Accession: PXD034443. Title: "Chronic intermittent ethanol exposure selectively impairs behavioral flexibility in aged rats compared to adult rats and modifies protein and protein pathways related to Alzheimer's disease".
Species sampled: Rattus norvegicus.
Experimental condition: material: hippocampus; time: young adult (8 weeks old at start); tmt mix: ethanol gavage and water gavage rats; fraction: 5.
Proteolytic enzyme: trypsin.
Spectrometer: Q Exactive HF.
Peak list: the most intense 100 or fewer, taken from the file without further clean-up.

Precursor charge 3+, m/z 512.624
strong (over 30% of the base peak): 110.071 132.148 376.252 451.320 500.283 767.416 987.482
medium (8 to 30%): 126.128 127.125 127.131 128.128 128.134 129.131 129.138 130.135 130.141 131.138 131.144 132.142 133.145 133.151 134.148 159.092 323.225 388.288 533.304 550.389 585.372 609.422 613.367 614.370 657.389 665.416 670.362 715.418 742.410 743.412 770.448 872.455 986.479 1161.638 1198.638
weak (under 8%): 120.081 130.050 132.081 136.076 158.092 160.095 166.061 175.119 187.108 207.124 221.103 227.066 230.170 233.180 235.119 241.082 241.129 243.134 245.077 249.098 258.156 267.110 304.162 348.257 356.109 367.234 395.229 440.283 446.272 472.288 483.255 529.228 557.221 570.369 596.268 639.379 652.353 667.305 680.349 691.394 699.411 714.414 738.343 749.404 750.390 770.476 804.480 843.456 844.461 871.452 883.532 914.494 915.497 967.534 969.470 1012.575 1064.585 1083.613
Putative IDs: {"TRLELEEDVK[TMTpro]": 0.99}
Mods: a TMTpro tag on K10; Elemental formula: C60[13C]7H115N15[15N]2O23; Monoisotopic mass: 1534.8527 Da; Matched intensity: 52%; Bond coverage: 7 of 9; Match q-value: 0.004; Protein's organism: Rattus norvegicus; Measured neutral mass: 1534.850 Da; Residues the ladder does not order: T1-R2, L3-E4
Peak annotations: 126.128 [reporter], 127.125 [reporter], 127.131 [reporter], 128.128 [reporter], 128.134 [reporter], 129.131 [reporter], 129.138 [reporter], 130.135 [reporter], 130.141 [reporter], 131.138 [reporter], 131.144 [reporter], 132.142 [reporter], 132.148 [reporter], 133.145 [reporter], 133.151 [reporter], 134.148 [reporter], 241.129 [b2-17], 258.156 [b2], 451.320 [y1], 472.288 [a4], 483.255 [b4-17], 500.283 [b4], 550.389 [y2], 585.372 [a5], 613.367 [b5], 665.416 [y3], 714.414 [a6], 742.410 [b6], 843.456 [a7], 871.452 [b7], 986.479 [b8]